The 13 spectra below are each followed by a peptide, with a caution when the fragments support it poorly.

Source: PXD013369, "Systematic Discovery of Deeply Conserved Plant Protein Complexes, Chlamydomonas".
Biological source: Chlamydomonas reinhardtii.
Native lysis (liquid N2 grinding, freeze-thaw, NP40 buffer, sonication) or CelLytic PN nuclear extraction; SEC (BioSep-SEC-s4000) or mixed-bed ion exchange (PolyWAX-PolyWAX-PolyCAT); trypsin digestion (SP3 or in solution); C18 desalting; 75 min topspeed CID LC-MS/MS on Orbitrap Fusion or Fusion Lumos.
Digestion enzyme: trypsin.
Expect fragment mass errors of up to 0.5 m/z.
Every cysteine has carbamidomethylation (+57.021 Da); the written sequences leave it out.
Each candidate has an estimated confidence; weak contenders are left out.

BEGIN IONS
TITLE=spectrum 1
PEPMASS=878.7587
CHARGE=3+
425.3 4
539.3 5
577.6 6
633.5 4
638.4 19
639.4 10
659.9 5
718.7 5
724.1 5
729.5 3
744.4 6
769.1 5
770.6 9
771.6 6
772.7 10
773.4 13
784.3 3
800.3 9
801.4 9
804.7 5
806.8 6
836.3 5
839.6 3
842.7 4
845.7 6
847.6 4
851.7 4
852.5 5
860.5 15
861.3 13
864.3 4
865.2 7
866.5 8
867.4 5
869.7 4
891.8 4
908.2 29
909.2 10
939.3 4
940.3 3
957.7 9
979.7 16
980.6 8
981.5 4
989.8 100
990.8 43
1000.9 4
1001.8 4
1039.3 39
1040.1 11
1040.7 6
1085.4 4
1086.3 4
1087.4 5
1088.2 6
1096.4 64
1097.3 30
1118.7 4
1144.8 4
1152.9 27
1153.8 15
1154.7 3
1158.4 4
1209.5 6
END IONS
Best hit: ESILNVYSEYAVM[+15.9949]SEEEIKLDR picked at isotope +1
Est. probability: 0.98
Modifications: oxidation on M13
Interpreted peaks: [(425.3, "b4-H2O"), (539.3, "b5-H2O"), (638.4, "b6-H2O"), (639.4, "b6-H2O isotope"), (773.4, "y6"), (800.3, "y13^2"), (908.2, "y15^2"), (989.8, "y16^2"), (1039.3, "y17^2"), (1096.4, "y18^2"), (1118.7, "y9"), (1152.9, "y19^2")]

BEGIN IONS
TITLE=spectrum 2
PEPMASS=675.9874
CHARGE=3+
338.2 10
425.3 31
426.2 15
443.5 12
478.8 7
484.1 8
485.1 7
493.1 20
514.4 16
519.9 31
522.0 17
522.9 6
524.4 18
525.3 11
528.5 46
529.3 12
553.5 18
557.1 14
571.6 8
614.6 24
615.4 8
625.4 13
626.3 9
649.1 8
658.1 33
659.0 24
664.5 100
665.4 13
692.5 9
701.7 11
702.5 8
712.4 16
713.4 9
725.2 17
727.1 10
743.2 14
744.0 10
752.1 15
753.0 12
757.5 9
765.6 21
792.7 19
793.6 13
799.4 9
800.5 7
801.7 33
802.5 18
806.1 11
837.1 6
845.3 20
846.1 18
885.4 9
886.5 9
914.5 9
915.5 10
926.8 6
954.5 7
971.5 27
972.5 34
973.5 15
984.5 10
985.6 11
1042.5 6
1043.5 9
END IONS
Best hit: GGN[+0.9840]GNGKDLAVAGDSSTVSYR
Est. probability: 0.50
Alternative assignments: GGNGN[+0.9840]GKDLAVAGDSSTVSYR (0.45)
Interpreted peaks for the leading candidate: [(338.2, "y2"), (425.3, "y3"), (443.5, "b10^2"), (484.1, "b11-H2O^2"), (493.1, "b11^2"), (522.0, "y10^2"), (524.4, "y4"), (528.5, "b12^2"), (557.1, "b13^2"), (571.6, "y11^2"), (614.6, "b14^2"), (625.4, "y5"), (658.1, "b15^2"), (701.7, "b16^2"), (712.4, "y6"), (713.4, "y6 isotope"), (752.1, "b17^2"), (799.4, "y7"), (801.7, "b18^2"), (845.3, "b19^2"), (885.4, "b10"), (914.5, "y8"), (926.8, "b20^2"), (954.5, "y9-NH3"), (971.5, "y9"), (984.5, "b11"), (1042.5, "y10")]

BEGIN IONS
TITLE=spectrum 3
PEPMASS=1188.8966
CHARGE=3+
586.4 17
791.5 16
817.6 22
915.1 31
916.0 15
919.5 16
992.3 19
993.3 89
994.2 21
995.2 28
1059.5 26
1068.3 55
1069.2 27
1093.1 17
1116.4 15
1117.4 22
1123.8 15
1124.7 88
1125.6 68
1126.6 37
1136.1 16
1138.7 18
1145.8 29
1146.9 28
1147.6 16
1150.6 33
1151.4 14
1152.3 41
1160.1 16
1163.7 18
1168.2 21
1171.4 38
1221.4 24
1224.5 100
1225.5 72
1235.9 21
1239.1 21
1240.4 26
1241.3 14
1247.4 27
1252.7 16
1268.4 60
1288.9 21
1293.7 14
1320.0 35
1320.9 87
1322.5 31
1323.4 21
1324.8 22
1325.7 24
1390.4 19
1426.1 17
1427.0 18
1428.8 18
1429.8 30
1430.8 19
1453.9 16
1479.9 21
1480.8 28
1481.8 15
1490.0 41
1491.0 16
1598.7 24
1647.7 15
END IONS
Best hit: KAEAADKAEDAEAQPAEGAEGAEAKPESGGEGAAPPR picked at isotope +2
Est. probability: 0.60
Alternative assignments: KAEAADKAEDAEAQ[+0.9840]PAEGAEGAEAKPESGGEGAAPPR picked at isotope +1 (0.20)
Interpreted peaks for the leading candidate: [(586.4, "b6"), (919.5, "y20^2"), (992.3, "b20^2"), (993.3, "y31^3"), (1068.3, "y23^2"), (1124.7, "y12"), (1125.6, "y12 isotope"), (1145.8, "y36^3"), (1252.7, "y13"), (1428.8, "b14")]

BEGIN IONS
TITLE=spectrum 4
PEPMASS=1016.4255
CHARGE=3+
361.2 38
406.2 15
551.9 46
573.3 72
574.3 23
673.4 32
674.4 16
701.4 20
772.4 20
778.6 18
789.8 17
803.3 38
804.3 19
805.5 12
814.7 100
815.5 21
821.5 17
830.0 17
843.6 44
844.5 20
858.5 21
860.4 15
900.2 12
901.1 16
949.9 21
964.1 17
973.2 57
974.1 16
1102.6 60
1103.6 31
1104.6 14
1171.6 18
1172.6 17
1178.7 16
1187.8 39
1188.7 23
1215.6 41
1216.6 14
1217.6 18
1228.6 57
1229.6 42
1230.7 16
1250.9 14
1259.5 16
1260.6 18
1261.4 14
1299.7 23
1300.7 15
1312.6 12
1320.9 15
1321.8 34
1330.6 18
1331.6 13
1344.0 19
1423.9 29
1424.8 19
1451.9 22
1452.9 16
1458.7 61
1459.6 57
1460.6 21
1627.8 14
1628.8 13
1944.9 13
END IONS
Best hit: TVCDAAGCVKDEYGDSTDPM[+15.9949]GGAGPISGDK picked at isotope +1
Est. probability: 0.90
Modifications: oxidation on M20
Interpreted peaks: [(361.2, "b3"), (406.2, "y4"), (551.9, "y12^2"), (673.4, "y7"), (674.4, "y7 isotope"), (789.8, "y17^2"), (821.5, "b15^2"), (858.5, "y10"), (964.1, "b18-H2O^2"), (973.2, "b18^2"), (1102.6, "y12"), (1103.6, "y12 isotope"), (1178.7, "b23-H2O^2"), (1187.8, "b23^2"), (1217.6, "y13"), (1250.9, "y25^2"), (1344.0, "y27^2"), (1423.9, "y28^2"), (1944.9, "b18")]

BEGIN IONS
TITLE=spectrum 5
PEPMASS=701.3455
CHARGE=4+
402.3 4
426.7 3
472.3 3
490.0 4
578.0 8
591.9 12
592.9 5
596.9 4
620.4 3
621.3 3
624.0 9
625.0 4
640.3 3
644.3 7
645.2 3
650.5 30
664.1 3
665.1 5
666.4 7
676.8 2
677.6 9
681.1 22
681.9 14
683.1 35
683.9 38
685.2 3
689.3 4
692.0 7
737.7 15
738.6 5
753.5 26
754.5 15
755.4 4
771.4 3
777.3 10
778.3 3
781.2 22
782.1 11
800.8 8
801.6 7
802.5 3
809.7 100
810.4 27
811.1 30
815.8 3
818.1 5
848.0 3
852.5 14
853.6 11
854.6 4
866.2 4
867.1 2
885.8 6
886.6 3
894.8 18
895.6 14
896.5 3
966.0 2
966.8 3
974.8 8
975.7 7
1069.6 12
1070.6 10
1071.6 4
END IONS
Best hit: AGLDDPAIVCGIGSIN[+0.9840]GTPFMMIGHQK picked at isotope +2
Est. probability: 0.80
Alternative assignments: AGLDDPAIVCGIGSINGTPFMMIGHQ[+0.9840]K picked at isotope +2 (0.05)
Interpreted peaks for the leading candidate: [(472.3, "b5"), (624.0, "y11^2"), (640.3, "b7"), (650.5, "y18^3"), (753.5, "b8"), (754.5, "b8 isotope"), (777.3, "y22^3"), (809.7, "y15^2 or y23-H2O^3"), (852.5, "b9"), (1069.6, "b11")]

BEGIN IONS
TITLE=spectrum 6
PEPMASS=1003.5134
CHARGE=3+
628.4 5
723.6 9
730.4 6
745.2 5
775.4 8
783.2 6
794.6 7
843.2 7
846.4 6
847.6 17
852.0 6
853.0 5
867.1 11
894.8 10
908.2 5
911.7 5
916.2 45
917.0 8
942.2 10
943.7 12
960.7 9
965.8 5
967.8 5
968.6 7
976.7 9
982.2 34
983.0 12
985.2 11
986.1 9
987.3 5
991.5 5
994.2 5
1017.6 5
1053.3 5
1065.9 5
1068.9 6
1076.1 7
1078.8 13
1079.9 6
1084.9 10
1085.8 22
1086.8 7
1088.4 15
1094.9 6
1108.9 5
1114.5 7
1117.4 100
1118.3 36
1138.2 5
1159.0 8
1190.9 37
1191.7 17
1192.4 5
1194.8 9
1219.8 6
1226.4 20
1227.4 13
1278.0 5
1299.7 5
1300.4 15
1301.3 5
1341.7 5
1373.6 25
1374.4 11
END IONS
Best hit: YVFFAFPHIAINSEGEM[+15.9949]GALSRPGRPK picked at isotope +1
Est. probability: 0.75
Alternative assignments: YVFFAFPHIAIN[+0.9840]SEGEM[+15.9949]GALSRPGRPK (0.15); YVFFAFPHIAINSEGEMGALSRP[+15.9949]GRPK picked at isotope +1 (0.05)
Interpreted peaks for the leading candidate: [(628.4, "b5"), (775.4, "b6"), (847.6, "b15^2"), (867.1, "y24^3"), (908.2, "y17^2"), (916.2, "y25^3"), (943.7, "y18^2"), (976.7, "b17-H2O^2"), (1117.4, "y21^2"), (1190.9, "y22^2"), (1226.4, "y23^2"), (1299.7, "y24^2"), (1373.6, "y25^2 or b25-H2O^2")]

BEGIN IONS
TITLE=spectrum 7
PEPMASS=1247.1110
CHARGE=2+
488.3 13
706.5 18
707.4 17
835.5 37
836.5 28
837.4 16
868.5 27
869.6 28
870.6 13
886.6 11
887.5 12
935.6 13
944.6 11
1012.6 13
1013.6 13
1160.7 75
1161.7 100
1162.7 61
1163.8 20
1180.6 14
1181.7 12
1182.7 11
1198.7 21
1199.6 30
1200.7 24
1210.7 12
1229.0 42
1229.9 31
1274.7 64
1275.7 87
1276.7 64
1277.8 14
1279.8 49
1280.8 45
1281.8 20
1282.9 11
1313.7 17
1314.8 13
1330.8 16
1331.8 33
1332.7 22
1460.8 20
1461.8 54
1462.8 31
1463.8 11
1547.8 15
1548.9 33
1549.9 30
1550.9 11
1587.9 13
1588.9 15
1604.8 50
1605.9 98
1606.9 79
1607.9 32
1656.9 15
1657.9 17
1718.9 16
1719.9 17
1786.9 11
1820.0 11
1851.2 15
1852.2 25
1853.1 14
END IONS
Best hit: MAVVAEATLGSWN[+0.9840]PEVEFAGNAAR picked at isotope +2
Est. probability: 0.80
Alternative assignments: MAVVAEATLGSWNPEVEFAGNAAR picked at isotope +3 (0.10)
Interpreted peaks for the leading candidate: [(488.3, "y5"), (706.5, "y7"), (835.5, "y8"), (868.5, "b9-H2O"), (869.6, "b9-NH3"), (870.6, "b9-NH3 isotope"), (886.6, "b9"), (1012.6, "b11-H2O"), (1013.6, "b11-NH3"), (1160.7, "y11"), (1198.7, "b12-H2O"), (1275.7, "y12"), (1276.7, "y12 isotope"), (1313.7, "b13-H2O"), (1331.8, "b13"), (1332.7, "b13 isotope"), (1461.8, "y13"), (1462.8, "y13 isotope"), (1548.9, "y14"), (1549.9, "y14 isotope"), (1587.9, "y15-H2O"), (1588.9, "y15-NH3"), (1605.9, "y15"), (1606.9, "y15 isotope"), (1656.9, "b16"), (1657.9, "b16 isotope"), (1718.9, "y16"), (1719.9, "y16 isotope"), (1820.0, "y17")]

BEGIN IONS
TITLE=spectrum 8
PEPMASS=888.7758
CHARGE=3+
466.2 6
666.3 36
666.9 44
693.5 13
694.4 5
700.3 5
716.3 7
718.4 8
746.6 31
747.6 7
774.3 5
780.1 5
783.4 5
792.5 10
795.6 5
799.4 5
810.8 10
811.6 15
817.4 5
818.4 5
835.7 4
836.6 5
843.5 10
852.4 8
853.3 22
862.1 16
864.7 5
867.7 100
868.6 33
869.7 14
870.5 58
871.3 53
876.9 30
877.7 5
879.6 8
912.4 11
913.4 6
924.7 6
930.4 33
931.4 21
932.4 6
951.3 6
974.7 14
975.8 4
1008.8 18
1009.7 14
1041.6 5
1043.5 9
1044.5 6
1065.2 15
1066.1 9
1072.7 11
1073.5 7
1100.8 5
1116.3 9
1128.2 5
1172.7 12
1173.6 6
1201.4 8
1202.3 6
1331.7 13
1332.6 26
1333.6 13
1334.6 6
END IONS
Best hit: ETCEPVTIIECPPM[+15.9949]VVVGAVGYVK picked at isotope +1
Est. probability: 0.90
Modifications: oxidation on M14
Interpreted peaks: [(466.2, "y4"), (666.3, "y13^2"), (693.5, "y7"), (694.4, "y7 isotope"), (716.3, "b6"), (746.6, "y14^2"), (792.5, "y8"), (799.4, "b7-H2O"), (810.8, "y15^2"), (817.4, "b7"), (867.7, "y16^2"), (912.4, "b8-H2O"), (913.4, "b8-H2O isotope"), (930.4, "b8"), (931.4, "b8 isotope"), (974.7, "y18^2"), (1043.5, "b9"), (1044.5, "b9 isotope"), (1072.7, "y20^2"), (1172.7, "b10"), (1173.6, "b10 isotope"), (1331.7, "y13"), (1332.6, "b11"), (1333.6, "b11 isotope")]

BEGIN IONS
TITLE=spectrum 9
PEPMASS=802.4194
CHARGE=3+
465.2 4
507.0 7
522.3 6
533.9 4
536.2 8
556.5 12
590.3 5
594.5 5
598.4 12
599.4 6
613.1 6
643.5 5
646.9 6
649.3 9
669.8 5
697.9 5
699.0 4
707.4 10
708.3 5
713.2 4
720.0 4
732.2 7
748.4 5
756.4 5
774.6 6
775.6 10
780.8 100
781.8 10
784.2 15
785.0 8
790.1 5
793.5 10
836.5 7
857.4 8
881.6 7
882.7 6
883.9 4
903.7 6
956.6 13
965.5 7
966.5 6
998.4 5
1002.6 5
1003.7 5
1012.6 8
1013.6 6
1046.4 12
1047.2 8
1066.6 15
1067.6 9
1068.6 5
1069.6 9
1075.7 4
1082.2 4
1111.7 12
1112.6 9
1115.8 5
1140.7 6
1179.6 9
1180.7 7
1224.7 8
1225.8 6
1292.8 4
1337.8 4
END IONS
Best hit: VRDVQPGEMVIITEEGKLM[+15.9949]SR picked at isotope +2
Est. probability: 0.99
Modifications: oxidation on M19
Interpreted peaks: [(522.3, "y4"), (556.5, "b10^2"), (590.3, "y10^2"), (598.4, "b5"), (599.4, "b5 isotope"), (646.9, "y11^2"), (707.4, "y6"), (708.3, "y6 isotope"), (720.0, "b13^2"), (775.6, "b14-H2O^2"), (836.5, "y7"), (881.6, "b8"), (903.7, "y16^2"), (965.5, "y8"), (966.5, "y8 isotope"), (1012.6, "b9"), (1013.6, "b9 isotope"), (1066.6, "y9"), (1067.6, "y9 isotope"), (1111.7, "b10"), (1112.6, "b10 isotope"), (1179.6, "y10"), (1180.7, "y10 isotope"), (1224.7, "b11"), (1225.8, "b11 isotope"), (1292.8, "y11"), (1337.8, "b12")]

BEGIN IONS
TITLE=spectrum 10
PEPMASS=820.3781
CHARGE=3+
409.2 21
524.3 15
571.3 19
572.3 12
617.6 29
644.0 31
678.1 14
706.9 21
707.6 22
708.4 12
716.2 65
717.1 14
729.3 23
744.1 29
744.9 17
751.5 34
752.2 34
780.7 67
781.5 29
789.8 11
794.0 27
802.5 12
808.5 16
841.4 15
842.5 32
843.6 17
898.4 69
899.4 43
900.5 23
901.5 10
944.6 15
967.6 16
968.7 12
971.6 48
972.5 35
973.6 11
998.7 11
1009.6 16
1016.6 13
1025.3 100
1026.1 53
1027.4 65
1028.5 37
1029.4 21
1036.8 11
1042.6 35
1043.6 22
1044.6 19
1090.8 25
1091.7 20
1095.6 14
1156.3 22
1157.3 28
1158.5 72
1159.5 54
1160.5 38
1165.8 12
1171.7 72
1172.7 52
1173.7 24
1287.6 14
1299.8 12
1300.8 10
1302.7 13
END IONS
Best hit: IRTAETGLEAEKMEGGMEDMMK picked at isotope +2
Est. probability: 0.99
Modifications: none
Interpreted peaks: [(409.2, "y3"), (524.3, "y4"), (571.3, "b5"), (644.0, "y11^2"), (706.9, "b13-H2O^2"), (716.2, "b13^2"), (744.1, "y13^2"), (780.7, "b14^2"), (808.5, "y14^2"), (841.4, "y7"), (842.5, "b8"), (843.6, "b8 isotope"), (898.4, "y8"), (899.4, "y8 isotope"), (967.6, "b18^2"), (971.6, "b9"), (972.5, "b9 isotope"), (1025.3, "b19^2"), (1027.4, "y9"), (1028.5, "y9 isotope"), (1042.6, "b10"), (1043.6, "b10 isotope"), (1090.8, "b20^2"), (1156.3, "b21^2"), (1158.5, "y10"), (1159.5, "y10 isotope"), (1171.7, "b11"), (1299.8, "b12"), (1300.8, "b12 isotope")]

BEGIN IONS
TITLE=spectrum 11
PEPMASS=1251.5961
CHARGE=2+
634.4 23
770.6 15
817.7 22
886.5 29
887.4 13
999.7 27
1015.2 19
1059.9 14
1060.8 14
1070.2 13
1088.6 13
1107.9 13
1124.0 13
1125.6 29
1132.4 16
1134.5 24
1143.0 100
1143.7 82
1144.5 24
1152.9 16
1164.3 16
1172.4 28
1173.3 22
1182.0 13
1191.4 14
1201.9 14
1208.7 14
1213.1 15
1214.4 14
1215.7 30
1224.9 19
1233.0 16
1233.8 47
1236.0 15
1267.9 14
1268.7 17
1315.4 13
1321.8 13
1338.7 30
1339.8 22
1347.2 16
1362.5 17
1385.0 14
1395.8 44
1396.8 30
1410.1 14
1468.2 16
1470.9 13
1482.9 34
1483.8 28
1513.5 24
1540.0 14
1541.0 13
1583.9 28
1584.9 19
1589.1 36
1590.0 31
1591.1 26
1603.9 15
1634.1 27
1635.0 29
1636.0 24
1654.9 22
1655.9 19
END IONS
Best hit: SFSGFASYATSGPELLHDSLAMGR picked at isotope +1
Est. probability: 0.85
Modifications: none
Interpreted peaks: [(634.4, "y6"), (886.5, "y8"), (887.4, "y8 isotope"), (999.7, "y9"), (1088.6, "b11-H2O"), (1338.7, "y12"), (1339.8, "y12 isotope"), (1395.8, "y13"), (1396.8, "y13 isotope"), (1482.9, "y14"), (1483.8, "y14 isotope"), (1583.9, "y15"), (1584.9, "y15 isotope"), (1654.9, "y16"), (1655.9, "y16 isotope")]

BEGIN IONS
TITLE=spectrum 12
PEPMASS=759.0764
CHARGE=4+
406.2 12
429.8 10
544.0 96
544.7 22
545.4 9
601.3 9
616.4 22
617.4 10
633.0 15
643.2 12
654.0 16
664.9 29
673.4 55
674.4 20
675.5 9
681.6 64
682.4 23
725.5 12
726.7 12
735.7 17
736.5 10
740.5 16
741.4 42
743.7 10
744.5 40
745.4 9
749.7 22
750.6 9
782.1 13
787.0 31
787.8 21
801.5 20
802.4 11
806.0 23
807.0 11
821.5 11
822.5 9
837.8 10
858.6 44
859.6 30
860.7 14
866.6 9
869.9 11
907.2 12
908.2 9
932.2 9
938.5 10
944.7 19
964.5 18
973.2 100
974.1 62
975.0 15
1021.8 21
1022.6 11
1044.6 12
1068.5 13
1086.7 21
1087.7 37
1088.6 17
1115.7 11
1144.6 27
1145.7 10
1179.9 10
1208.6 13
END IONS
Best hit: TVCDAAGCVKDEYGDSTDPMGGAGPISGDK picked at isotope +3
Est. probability: 0.90
Modifications: only the fixed ones
Interpreted peaks: [(406.2, "y4"), (429.8, "y10^2"), (544.0, "y12^2"), (616.4, "y6"), (617.4, "y6 isotope"), (654.0, "b12^2"), (673.4, "y7"), (674.4, "y7 isotope"), (744.5, "y8"), (745.4, "y8 isotope"), (801.5, "y9"), (802.4, "y9 isotope"), (821.5, "b15^2"), (858.6, "y10"), (859.6, "y10 isotope"), (973.2, "b18^2"), (1068.5, "y12-H2O"), (1115.7, "b21^2")]

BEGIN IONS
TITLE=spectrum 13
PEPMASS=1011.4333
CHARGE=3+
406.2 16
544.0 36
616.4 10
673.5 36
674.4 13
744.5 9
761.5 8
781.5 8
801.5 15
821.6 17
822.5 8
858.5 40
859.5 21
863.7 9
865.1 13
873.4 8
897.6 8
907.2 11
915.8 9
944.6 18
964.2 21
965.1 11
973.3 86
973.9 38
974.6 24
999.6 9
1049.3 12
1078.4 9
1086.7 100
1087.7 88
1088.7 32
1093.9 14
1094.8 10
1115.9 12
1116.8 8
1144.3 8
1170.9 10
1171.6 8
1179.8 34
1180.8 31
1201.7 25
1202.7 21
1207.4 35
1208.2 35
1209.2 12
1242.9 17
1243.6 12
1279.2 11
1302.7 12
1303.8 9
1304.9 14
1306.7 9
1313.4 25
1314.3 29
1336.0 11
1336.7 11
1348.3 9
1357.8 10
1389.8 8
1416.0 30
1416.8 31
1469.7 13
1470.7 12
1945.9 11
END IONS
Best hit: TVCDAAGCVKDEYGDSTDPMGGAGPISGDK picked at isotope +2
Est. probability: 0.99
Modifications: only the fixed ones
Interpreted peaks: [(406.2, "y4"), (544.0, "y12^2"), (616.4, "y6"), (673.5, "y7"), (674.4, "y7 isotope"), (744.5, "y8"), (781.5, "y17^2"), (801.5, "y9"), (821.6, "b15^2"), (858.5, "y10"), (859.5, "y10 isotope"), (865.1, "b16^2"), (915.8, "b17^2"), (964.2, "b18-H2O^2"), (973.3, "b18^2"), (1049.3, "y21^2"), (1086.7, "y12"), (1087.7, "y12 isotope"), (1115.9, "b21^2"), (1144.3, "b22^2"), (1179.8, "b23^2"), (1201.7, "y13"), (1202.7, "y13 isotope"), (1207.4, "y24^2"), (1242.9, "y25^2"), (1302.7, "y14"), (1303.8, "y14 isotope"), (1306.7, "b12"), (1313.4, "b26^2"), (1336.0, "y27^2"), (1389.8, "y15"), (1416.0, "y28^2"), (1469.7, "b13"), (1470.7, "b13 isotope")]